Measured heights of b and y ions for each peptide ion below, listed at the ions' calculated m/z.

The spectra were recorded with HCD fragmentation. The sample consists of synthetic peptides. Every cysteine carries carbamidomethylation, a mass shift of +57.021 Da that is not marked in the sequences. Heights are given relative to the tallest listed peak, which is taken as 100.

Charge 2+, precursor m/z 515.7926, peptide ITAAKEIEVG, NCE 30
175.108 48 y2
215.139 58 b2
286.176 5 b3
357.213 9 b4
364.221 3 b7++
417.234 3 y4
428.742 15 b8++
485.308 6 b5
614.351 23 b6
674.372 11 y6
727.435 17 b7
745.409 9 y7
816.446 56 y8
856.477 100 b8
917.494 31 y9

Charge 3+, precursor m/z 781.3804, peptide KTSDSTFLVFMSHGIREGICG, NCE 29
230.150 24 b2
236.070 47 y2
260.124 6 b5++
432.209 18 b4
440.724 6 b8++
499.745 35 y9++
543.261 18 y10++
563.793 6 b10++
608.782 12 y11++
620.289 6 b6
682.316 29 y12++
691.319 24 y6
731.850 24 y13++
741.358 6 b13++
767.357 24 b7
769.869 6 b14++
788.392 12 y14++
804.403 18 y7
861.425 100 y8
880.441 29 b8
912.450 12 y16++
955.966 24 y17++
979.509 41 b9
997.494 12 b18++
998.484 41 y9
1013.480 12 y18++
1054.036 12 b19++
1056.996 65 y19++
1085.516 59 y10
1107.520 82 y20++
1126.578 18 b10
1216.556 24 y11
1363.625 29 y12

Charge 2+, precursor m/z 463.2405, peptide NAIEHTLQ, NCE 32
147.076 100 y1
186.087 56 b2
260.160 10 y2
299.171 20 b3
361.208 6 y3
498.267 30 y4
565.273 4 b5
627.310 38 y5
666.321 14 b6
740.394 41 y6
811.431 13 y7

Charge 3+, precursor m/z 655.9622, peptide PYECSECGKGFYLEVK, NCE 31
147.113 87 y1
246.181 99 y2
261.123 62 b2
375.224 16 y3
390.166 34 b3
488.308 16 y4
492.282 2 y8++
520.792 6 y9++
550.197 15 b4
584.724 4 b10++
600.808 20 y10++
637.229 6 b5
651.371 19 y5
658.258 11 b11++
665.329 6 y11++
708.845 20 y12++
739.789 6 b12++
766.271 15 b6
788.860 63 y13++
796.331 3 b13++
798.440 12 y6
853.382 100 y14++
855.461 56 y7
860.853 8 b14++
926.302 7 b7
934.913 100 y15++
983.323 6 b8
983.556 10 y8
1040.578 24 y9
1111.418 4 b9
1200.608 19 y10
1315.508 4 b11
1329.651 7 y11
1416.683 12 y12
1576.713 4 y13